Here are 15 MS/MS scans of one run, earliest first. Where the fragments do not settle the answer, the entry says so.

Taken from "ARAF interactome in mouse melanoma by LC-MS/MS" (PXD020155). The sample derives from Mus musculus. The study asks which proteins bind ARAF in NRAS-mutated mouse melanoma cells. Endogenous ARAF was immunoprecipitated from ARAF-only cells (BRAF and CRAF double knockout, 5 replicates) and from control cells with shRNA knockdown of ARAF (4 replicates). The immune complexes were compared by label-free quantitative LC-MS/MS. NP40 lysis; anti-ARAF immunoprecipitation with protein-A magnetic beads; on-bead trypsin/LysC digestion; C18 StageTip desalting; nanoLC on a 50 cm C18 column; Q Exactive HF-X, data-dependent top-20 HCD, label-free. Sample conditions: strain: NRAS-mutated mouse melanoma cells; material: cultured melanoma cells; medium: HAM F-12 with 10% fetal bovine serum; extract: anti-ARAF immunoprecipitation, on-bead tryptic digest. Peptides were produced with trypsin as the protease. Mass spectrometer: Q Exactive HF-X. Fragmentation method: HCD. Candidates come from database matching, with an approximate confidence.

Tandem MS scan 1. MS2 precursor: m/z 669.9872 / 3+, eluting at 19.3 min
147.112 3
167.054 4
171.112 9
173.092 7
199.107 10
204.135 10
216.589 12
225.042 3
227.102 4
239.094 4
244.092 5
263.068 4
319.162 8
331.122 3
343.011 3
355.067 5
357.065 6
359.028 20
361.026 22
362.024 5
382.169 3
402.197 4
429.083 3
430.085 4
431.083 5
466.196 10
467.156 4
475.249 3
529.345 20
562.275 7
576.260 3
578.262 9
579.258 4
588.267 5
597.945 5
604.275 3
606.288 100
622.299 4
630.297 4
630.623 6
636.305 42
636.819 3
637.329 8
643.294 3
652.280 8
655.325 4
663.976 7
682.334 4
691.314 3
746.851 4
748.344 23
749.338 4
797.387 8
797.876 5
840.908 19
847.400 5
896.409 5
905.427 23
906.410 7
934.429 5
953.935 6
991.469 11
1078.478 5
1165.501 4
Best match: TPESTENRKEVDEASSTK [confident, 99%]
Bond coverage: 9 of 17
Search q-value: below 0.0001
Fragment annotation: 147.112 = y1 | 171.112 = a2 | 199.107 = b2 | 475.249 = y5-H2O | 578.262 = b10-NH3^2+ | 622.299 = y6 | 636.305 = b11^2+ | 663.976 = precursor-H2O^3+ | 682.334 = y12^2+ | 746.851 = y13^2+ | 749.338 = b13-H2O^2+ | 797.387 = y14^2+ | 840.908 = y15^2+ | 896.409 = y16-H2O^2+ | 905.427 = y16^2+ | 953.935 = y17^2+

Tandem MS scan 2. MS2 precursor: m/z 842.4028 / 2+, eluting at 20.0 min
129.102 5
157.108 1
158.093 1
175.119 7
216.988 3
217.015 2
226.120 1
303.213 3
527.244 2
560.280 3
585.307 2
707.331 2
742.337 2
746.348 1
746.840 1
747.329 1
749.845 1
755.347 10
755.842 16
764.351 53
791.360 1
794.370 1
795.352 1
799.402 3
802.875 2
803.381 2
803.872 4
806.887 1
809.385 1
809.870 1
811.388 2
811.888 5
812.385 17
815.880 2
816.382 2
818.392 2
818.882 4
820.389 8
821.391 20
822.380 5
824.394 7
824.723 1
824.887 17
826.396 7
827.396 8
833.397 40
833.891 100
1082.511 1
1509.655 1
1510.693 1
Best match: RMFGGSGTSSRPSSNR [fairly confident, 90%]
Bond coverage: 3 of 15
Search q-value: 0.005
Fragment annotation: 157.108 = y1-H2O | 158.093 = y1-NH3 | 175.119 = y1 | 560.280 = y5 | 746.348 = b15-H2O^2+ | 746.840 = b15-NH3^2+ | 755.347 = b15^2+ | 755.842 = y15-NH3^2+ | 764.351 = y15^2+ | 833.397 = precursor-H2O^2+ | 833.891 = precursor-NH3^2+

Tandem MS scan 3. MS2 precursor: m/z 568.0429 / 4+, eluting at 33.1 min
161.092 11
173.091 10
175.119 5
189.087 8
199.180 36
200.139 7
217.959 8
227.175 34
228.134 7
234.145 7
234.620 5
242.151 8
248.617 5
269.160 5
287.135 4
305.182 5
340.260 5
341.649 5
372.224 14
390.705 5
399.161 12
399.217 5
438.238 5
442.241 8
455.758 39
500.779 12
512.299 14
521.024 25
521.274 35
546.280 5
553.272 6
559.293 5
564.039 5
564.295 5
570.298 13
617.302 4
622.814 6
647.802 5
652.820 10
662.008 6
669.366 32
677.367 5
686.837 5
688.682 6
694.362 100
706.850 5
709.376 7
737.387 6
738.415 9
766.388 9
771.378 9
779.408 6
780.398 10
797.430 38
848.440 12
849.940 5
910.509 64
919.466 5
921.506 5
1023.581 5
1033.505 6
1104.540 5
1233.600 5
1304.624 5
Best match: STPERPTKQEDLERDLAQR [fairly confident, 90%]
Bond coverage: 8 of 18
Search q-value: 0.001
Fragment annotation: 161.092 = a2 | 175.119 = y1 | 189.087 = b2 | 500.779 = y8^2+ | 521.024 = y17^4+ | 521.274 = y17^4+ iso1 | 546.280 = y18^4+ | 553.272 = b5-H2O | 622.814 = y10^2+ | 662.008 = y16^3+ | 686.837 = y11^2+ | 694.362 = y17^3+ | 849.940 = y14^2+
Probably co-isolated: TANLAEANASEEDKIK, charge 3, m/z 568.62; its peaks: 173.091 = b2 | 287.135 = b3 | 848.440 = y7 | 919.466 = y8 | 1233.600 = y11 | 1304.624 = y12

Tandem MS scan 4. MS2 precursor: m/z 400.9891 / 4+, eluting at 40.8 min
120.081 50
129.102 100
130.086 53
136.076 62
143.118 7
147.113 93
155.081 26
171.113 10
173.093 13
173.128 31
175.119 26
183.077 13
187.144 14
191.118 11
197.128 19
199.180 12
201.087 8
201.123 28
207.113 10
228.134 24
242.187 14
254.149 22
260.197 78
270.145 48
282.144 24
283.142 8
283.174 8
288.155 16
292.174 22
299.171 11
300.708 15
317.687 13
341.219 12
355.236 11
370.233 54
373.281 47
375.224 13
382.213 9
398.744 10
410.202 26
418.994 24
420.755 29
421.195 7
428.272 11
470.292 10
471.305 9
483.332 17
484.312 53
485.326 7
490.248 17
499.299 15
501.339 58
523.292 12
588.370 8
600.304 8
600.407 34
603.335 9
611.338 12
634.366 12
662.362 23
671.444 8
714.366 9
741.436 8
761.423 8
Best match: GTRLAYVTPTIPRR [fairly confident, 90%]
Bond coverage: 6 of 13
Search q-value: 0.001
Fragment annotation: 136.076 = immonium Y | 175.119 = y1 | 370.233 = y6^2+ | 420.755 = y7^2+ | 428.272 = y3 | 470.292 = y8^2+ | 471.305 = a5 | 499.299 = b5 | 634.366 = a6 | 662.362 = b6 | 761.423 = b7

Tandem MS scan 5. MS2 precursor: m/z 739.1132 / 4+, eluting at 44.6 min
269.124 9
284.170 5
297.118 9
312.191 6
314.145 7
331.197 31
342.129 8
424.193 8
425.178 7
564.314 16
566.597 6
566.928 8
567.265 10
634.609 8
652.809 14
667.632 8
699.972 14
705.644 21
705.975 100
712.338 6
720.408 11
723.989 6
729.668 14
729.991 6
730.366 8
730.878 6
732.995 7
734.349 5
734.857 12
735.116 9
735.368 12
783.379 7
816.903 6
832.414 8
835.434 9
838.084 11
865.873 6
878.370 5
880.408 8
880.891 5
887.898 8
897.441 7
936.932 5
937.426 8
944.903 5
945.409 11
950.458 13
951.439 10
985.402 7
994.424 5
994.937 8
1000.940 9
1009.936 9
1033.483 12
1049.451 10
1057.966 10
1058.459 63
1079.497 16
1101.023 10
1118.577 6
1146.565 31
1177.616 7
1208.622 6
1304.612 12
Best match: QGGAQPLTPKEGKDQNPQEDDGVFIER [fairly confident, 90%]
Bond coverage: 9 of 26
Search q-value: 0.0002
Fragment annotation: 297.118 = b4-NH3 | 312.191 = PLT internal | 314.145 = b4 | 424.193 = b5-H2O | 425.178 = b5-NH3 | 564.314 = y4 | 652.809 = y11^2+ | 720.408 = y6 | 734.349 = y19^3+ | 734.857 = precursor-NH3^4+ | 735.368 = b8-H2O | 816.903 = b16-NH3^2+ | 835.434 = y7 | 838.084 = y22^3+ | 950.458 = y8 | 1079.497 = y9 | 1101.023 = y19^2+ | 1304.612 = y11

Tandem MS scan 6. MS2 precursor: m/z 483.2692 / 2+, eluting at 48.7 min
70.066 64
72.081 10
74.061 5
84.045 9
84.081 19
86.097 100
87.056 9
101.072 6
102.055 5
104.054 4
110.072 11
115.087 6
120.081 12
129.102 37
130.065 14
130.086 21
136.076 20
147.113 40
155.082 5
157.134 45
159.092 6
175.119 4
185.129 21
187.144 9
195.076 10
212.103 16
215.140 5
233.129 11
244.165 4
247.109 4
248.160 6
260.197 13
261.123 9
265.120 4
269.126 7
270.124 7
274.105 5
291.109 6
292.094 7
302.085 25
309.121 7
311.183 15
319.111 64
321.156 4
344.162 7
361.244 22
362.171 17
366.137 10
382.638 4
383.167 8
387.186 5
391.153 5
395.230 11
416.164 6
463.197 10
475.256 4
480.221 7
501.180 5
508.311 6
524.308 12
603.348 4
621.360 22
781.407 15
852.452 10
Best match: LAGSELFTK [confident, 99%]
Bond coverage: 6 of 8
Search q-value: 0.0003
Fragment annotation: 74.061 = immonium T | 84.045 = immonium E-H2O | 84.081 = immonium K-NH3 | 86.097 = immonium L/I | 102.055 = immonium E | 120.081 = immonium F | 129.102 = y1-H2O | 130.086 = y1-NH3 | 147.113 = y1 | 157.134 = a2 | 185.129 = b2 | 248.160 = y2 | 274.105 = GSE internal | 387.186 = GSEL internal | 395.230 = y3 | 508.311 = y4 | 781.407 = y7 | 852.452 = y8

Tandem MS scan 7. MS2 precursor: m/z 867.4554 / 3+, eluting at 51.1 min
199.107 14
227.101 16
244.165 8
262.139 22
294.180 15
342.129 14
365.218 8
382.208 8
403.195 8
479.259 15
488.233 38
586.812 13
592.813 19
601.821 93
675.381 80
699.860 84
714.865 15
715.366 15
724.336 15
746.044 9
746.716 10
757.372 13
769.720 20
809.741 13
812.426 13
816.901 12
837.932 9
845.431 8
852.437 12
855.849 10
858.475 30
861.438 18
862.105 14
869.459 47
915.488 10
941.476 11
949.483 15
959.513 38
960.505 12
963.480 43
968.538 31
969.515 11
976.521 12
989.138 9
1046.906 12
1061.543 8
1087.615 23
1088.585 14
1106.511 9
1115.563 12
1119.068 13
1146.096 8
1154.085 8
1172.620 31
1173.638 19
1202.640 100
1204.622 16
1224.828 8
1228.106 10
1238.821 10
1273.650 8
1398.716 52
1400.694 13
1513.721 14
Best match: LDRLTSTATKDPEGFVGHPVNAFK [confident, 99%]
Bond coverage: 12 of 23
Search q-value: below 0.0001
Fragment annotation: 199.107 = PE-CO internal | 227.101 = PE internal | 294.180 = y2 | 342.129 = DPE internal | 365.218 = y3 | 382.208 = PVNA internal | 479.259 = y4 | 586.812 = y11^2+ | 592.813 = b11-H2O^2+ | 601.821 = b11^2+ | 675.381 = y6 | 699.860 = y13^2+ | 714.865 = b13^2+ | 715.366 = b13^2+ iso1 | 757.372 = y14^2+ | 812.426 = y7 | 816.901 = b15^2+ | 852.437 = y8-NH3 | 858.475 = b8 | 861.438 = precursor-H2O^3+ | 869.459 = y8 | 949.483 = y18-NH3^2+ | 959.513 = b9 | 963.480 = b18^2+ | 968.538 = y9 | 1061.543 = b20^2+ | 1087.615 = b10 | 1154.085 = b22^2+ | 1172.620 = y11 | 1202.640 = b11 | 1398.716 = y13 | 1513.721 = y14

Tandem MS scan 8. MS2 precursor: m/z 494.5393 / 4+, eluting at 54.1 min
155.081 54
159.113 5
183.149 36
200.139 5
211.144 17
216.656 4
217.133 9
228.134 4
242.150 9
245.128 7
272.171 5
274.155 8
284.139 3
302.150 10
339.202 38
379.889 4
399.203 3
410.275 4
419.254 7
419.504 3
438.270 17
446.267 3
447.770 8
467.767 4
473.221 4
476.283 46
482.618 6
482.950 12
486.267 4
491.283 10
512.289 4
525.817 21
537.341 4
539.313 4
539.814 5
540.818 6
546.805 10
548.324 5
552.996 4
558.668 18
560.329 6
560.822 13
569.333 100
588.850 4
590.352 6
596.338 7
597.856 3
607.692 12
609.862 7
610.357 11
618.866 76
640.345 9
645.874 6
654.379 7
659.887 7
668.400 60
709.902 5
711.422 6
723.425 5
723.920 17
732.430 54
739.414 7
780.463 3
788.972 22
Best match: LLAEIGAVTLVSAPRPDPR [tentative, 60%]
Fragment annotation: 272.171 = y2 | 596.338 = y11-NH3^2+ | 640.345 = y5 | 645.874 = y12-NH3^2+ | 654.379 = y12^2+ | 668.400 = b7 | 709.902 = y14-NH3^2+

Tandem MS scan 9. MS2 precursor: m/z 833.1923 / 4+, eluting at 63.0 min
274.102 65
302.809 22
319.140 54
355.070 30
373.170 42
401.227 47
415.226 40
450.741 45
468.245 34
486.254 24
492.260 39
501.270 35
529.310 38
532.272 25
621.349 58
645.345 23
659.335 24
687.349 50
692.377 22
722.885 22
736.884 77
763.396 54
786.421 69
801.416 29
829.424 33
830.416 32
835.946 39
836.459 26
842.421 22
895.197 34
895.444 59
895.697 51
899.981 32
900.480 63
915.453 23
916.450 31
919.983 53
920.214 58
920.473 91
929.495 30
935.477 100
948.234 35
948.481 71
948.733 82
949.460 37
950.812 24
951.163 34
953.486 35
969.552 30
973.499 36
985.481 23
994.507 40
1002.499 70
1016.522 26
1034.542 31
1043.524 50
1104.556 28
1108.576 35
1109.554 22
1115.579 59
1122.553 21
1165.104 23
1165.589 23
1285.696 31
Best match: IRHVDAHATLSDGVVVQVM[Oxidation]GLLSNSGQPERK [confident, 98%]
Bond coverage: 17 of 30
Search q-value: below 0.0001
Fragment annotation: 373.170 = LSDG internal | 415.226 = b7^2+ | 450.741 = b8^2+ | 492.260 = b9-H2O^2+ | 501.270 = b9^2+ | 529.310 = y4 | 621.349 = b5 | 687.349 = b13^2+ | 692.377 = b6 | 736.884 = b14^2+ | 786.421 = b15^2+ | 801.416 = y7 | 830.416 = y15^2+ | 835.946 = b16^2+ | 899.981 = b17^2+ | 900.480 = b8 | 915.453 = y8 | 920.473 = y17-H2O^2+ | 929.495 = y17^2+ | 985.481 = y9-NH3 | 1002.499 = y9 | 1108.576 = y21^2+ | 1115.579 = y10 | 1165.104 = y22^2+ | 1285.696 = y12

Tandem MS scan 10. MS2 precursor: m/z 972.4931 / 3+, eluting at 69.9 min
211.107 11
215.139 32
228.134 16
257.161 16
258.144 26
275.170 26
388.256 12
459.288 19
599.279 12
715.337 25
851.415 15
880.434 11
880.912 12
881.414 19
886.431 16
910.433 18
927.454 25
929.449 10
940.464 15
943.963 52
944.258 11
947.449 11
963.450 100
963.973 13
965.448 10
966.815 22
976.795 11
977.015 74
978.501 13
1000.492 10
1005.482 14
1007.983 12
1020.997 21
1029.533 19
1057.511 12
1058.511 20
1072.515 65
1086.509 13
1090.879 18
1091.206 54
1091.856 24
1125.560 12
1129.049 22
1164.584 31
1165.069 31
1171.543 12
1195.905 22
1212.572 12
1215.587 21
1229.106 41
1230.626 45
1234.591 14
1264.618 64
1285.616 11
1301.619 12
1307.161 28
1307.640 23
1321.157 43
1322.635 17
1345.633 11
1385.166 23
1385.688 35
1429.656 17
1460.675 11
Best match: LAYGTGREDIRPEEIADQELAEAIQK [fairly confident, 90%]
Bond coverage: 10 of 25
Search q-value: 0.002
Fragment annotation: 257.161 = y2-H2O | 258.144 = y2-NH3 | 275.170 = y2 | 388.256 = y3 | 459.288 = y4 | 943.963 = b17^2+ | 963.450 = b9 | 966.815 = precursor-NH3^3+ | 977.015 = y17^2+ | 1007.983 = b18^2+ | 1058.511 = b10-H2O | 1072.515 = b19^2+ | 1129.049 = b20^2+ | 1164.584 = b21^2+ | 1229.106 = b22^2+ | 1264.618 = b23^2+ | 1321.157 = b24^2+ | 1385.166 = b25^2+

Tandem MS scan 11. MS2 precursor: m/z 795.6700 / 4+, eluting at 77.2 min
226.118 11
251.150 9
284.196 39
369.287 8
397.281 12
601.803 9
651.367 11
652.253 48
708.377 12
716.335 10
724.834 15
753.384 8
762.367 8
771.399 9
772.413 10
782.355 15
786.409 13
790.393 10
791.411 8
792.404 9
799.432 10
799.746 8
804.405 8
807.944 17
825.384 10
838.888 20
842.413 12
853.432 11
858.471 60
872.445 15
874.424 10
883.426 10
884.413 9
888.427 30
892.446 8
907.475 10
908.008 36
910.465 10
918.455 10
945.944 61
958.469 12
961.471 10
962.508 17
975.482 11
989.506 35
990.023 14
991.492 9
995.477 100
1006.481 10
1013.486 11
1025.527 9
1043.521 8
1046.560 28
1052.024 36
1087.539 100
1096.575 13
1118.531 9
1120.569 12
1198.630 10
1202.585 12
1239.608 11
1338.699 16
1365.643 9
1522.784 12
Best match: VAGHSLGYGFVNYVTAKDAERAISTLNGLR [fairly confident, 90%]
Bond coverage: 10 of 29
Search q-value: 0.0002
Fragment annotation: 601.803 = b12^2+ | 708.377 = y13^2+ | 772.413 = y14^2+ | 791.411 = precursor-NH3^4+ | 799.432 = y15-NH3^2+ | 807.944 = y15^2+ | 842.413 = b9 | 853.432 = y23^3+ | 858.471 = y16^2+ | 872.445 = y24^3+ | 874.424 = b17-NH3^2+ | 908.008 = y17^2+ | 1046.560 = y19^2+ | 1202.585 = b12 | 1365.643 = b13

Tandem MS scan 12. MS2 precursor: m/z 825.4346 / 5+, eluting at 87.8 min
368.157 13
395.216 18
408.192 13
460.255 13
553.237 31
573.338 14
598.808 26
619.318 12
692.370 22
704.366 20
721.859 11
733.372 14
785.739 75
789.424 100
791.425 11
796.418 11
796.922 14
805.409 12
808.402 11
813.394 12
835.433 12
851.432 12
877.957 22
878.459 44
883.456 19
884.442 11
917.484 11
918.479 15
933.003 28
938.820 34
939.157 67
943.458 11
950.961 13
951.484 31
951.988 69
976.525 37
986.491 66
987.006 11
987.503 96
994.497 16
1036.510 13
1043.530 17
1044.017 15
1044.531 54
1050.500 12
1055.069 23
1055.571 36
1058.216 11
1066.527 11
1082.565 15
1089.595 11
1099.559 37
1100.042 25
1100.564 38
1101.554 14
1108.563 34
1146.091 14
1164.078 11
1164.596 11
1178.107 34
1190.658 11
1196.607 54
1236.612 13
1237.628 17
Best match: M[Oxidation]RQSILEGLSFSRQNHPLPFPPPPALPFYPASVYPR [fairly confident, 90%]
Bond coverage: 7 of 35
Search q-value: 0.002
Fragment annotation: 395.216 = y7^2+ | 408.192 = PFY internal | 460.255 = PPPPA internal | 573.338 = PPPPAL internal | 598.808 = y10^2+ | 692.370 = y6 | 704.366 = b18^3+ | 785.739 = b20^3+ | 789.424 = y7 | 938.820 = b25^3+ | 939.157 = b25^3+ iso1 | 976.525 = b26^3+ | 1055.069 = y19-NH3^2+ | 1055.571 = y19-NH3^2+ iso1 | 1099.559 = y9 | 1100.564 = y9 iso1 | 1178.107 = b20^2+ | 1196.607 = y10

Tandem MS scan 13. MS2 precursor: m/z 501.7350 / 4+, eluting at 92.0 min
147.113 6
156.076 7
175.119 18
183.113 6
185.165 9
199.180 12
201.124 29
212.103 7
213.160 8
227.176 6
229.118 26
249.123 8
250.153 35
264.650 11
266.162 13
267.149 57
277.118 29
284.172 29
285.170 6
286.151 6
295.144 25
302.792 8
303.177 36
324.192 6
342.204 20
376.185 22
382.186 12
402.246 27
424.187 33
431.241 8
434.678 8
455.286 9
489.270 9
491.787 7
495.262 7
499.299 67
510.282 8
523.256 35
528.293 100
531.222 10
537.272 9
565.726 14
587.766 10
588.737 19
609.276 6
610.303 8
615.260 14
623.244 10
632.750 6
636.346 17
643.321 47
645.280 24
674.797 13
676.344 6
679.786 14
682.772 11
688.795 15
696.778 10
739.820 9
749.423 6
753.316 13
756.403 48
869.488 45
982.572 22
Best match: [Gln->pyro-Glu]-QKEQQEYMEAQEKSHK [fairly confident, 90%]
Bond coverage: 6 of 15
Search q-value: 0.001
Fragment annotation: 147.113 = y1 | 249.123 = b4^2+ | 250.153 = y4^2+ | 266.162 = y2-H2O | 267.149 = y2-NH3 | 284.172 = y2 | 499.299 = y4 | 679.786 = b11-H2O^2+ | 688.795 = b11^2+ | 753.316 = b12^2+ | 756.403 = y6
Probably co-isolated: FFEVILIDPFHK, charge 3, m/z 502.28; its peaks: 295.144 = b2 | 424.187 = b3 | 431.241 = y3 | 523.256 = b4 | 528.293 = y4 | 643.321 = y5 | 749.423 = b6 | 869.488 = y7 | 982.572 = y8

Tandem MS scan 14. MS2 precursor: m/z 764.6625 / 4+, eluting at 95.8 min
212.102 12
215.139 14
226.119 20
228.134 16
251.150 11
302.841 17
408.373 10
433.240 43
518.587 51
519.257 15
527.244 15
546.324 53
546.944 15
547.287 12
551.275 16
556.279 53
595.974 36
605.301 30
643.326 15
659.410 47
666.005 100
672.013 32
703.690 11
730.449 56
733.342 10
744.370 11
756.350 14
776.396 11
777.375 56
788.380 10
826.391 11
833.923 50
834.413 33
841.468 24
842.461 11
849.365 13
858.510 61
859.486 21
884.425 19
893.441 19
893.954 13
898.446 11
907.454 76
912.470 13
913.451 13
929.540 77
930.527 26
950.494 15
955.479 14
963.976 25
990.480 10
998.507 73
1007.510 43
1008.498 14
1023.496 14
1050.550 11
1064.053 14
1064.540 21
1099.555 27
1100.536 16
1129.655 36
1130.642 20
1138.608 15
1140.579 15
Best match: SPVFRRDGADIHSDLFISIAQAILGGTAK [fairly confident, 90%]
Bond coverage: 12 of 28
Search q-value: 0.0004
Fragment annotation: 228.134 = LGG internal | 251.150 = IH internal | 433.240 = y5 | 518.587 = b14^3+ | 546.324 = y6 | 551.275 = b10^2+ | 556.279 = b15^3+ | 605.301 = b16^3+ | 659.410 = y7 | 672.013 = b18^3+ | 730.449 = y8 | 777.375 = b14^2+ | 833.923 = b15^2+ | 841.468 = y9-NH3 | 858.510 = y9 | 898.446 = b8-NH3 | 907.454 = b16^2+ | 929.540 = y10 | 955.479 = b17-NH3^2+ | 998.507 = b18-H2O^2+ | 1007.510 = b18^2+ | 1064.053 = b19^2+ | 1099.555 = b20^2+ | 1129.655 = y12

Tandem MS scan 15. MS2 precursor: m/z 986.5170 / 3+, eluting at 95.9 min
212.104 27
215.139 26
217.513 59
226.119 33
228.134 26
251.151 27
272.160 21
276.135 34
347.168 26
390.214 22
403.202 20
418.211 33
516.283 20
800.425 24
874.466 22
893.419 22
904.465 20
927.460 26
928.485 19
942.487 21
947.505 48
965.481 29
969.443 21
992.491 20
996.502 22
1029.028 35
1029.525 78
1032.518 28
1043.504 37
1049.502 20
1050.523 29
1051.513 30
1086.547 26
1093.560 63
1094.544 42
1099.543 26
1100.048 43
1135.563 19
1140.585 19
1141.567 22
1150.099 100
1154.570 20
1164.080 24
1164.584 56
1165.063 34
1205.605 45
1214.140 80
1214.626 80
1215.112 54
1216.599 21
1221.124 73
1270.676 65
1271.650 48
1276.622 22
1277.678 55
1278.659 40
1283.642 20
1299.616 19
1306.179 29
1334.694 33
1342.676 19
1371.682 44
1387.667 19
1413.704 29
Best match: AGFAALQLEYFFTAGPDEVRAWTIRK [fairly confident, 90%]
Bond coverage: 10 of 25
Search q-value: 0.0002
Fragment annotation: 226.119 = AGP internal | 276.135 = b3 | 347.168 = b4 | 390.214 = a5 | 418.211 = b5 | 800.425 = y14^2+ | 947.505 = y16^2+ | 1029.028 = y17^2+ | 1029.525 = y17^2+ iso1 | 1093.560 = y18^2+ | 1141.567 = y19-NH3^2+ | 1150.099 = y19^2+ | 1205.605 = y20-NH3^2+ | 1214.140 = y20^2+ | 1221.124 = b22^2+ | 1270.676 = y21^2+ | 1306.179 = y22^2+